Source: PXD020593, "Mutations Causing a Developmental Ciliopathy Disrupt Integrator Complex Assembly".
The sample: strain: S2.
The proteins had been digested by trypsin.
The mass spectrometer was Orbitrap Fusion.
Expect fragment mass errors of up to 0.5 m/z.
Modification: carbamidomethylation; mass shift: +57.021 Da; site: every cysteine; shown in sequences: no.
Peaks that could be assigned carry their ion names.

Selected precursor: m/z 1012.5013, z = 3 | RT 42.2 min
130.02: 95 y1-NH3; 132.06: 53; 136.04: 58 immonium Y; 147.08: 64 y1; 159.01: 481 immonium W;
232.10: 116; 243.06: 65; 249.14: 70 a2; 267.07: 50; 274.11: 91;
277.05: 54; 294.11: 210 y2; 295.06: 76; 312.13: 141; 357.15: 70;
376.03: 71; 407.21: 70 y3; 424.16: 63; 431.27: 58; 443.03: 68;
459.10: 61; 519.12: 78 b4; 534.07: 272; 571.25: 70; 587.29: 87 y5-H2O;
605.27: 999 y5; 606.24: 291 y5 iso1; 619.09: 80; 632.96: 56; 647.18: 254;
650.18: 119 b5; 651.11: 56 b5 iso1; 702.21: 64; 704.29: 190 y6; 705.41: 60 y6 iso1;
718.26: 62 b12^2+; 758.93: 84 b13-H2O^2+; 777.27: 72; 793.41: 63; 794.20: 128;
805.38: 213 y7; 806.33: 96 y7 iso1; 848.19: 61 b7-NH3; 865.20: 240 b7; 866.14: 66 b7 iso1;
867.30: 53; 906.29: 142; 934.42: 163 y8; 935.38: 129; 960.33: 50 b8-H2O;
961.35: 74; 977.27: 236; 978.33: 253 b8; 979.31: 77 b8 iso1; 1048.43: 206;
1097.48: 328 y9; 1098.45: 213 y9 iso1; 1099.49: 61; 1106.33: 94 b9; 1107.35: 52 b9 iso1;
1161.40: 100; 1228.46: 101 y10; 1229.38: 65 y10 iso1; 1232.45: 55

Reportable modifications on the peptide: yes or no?
The answer is no.

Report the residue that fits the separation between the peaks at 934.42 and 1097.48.
Peak-to-peak difference 163.06; matches tyrosine (Y), residue mass 163.06.

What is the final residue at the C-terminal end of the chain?
K, that is, lysine.

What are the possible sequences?
LYNQMSQIQLDTVSWMYETVPTLFK
Chance of being right: 0.99